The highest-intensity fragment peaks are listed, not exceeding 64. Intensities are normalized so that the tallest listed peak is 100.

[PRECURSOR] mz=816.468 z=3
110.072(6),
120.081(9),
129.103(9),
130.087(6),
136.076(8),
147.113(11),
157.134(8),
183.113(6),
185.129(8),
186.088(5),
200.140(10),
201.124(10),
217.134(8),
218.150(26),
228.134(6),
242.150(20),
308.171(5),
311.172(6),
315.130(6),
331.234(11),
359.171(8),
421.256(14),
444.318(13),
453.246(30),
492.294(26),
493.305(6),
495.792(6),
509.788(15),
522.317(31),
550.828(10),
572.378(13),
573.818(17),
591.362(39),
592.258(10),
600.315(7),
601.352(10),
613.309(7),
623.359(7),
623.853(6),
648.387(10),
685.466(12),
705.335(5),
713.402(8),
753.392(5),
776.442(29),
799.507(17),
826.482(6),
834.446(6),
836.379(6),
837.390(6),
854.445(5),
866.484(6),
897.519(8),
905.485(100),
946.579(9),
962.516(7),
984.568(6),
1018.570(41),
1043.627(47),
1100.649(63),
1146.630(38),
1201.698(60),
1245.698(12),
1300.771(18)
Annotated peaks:
H immonium	110.07
F immonium	120.08
y(1)-H2O	129.10
y(1)-NH3	130.09
y(1)	147.11
a(2)	157.13
b(2)	185.13
internal-GQ	186.09
y(2)-H2O	200.14
y(2)-NH3	201.12
y(2)	218.15
internal-QV	228.13
internal-LQ	242.15
internal-VHA	308.17
internal-GQE	315.13
y(3)	331.23
internal-PFN	359.17
b(4)	421.26
y(4)	444.32
b(9)²⁺	453.25
b(5)	492.29
b(10)²⁺	509.79
y(9)²⁺	522.32
y(10)²⁺	550.83
y(5)	572.38
b(11)²⁺	573.82
b(6)	591.36
internal-PFNLQ	600.32
y(11)²⁺	601.35
b(7)	648.39
y(6)	685.47
internal-PFNLQL	713.40
b(8)	776.44
y(7)	799.51
b(9)	905.49
y(8)	946.58
b(10)	1018.57
y(9)	1043.63
y(10)	1100.65
b(11)	1146.63
y(11)	1201.70
b(12)	1245.70
y(12)	1300.77
Potential peptides:
#1 AIVHAVGQELQVTGPFNLQLIAK selected as M+1 (confidence 0.90)
Elemental formula: C112H184N30O31; Calculated monoisotopic mass: 2445.3744 Da; Source protein: Multifunctional protein CAD (CAD, P27708); Location: 1184-1206; Protein's organism: Homo sapiens; Neutral mass: 2446.382 Da (M+1 peak)

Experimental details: The specimen is from Homo sapiens. Digestion protease: trypsin. Fragmentation used: HCD.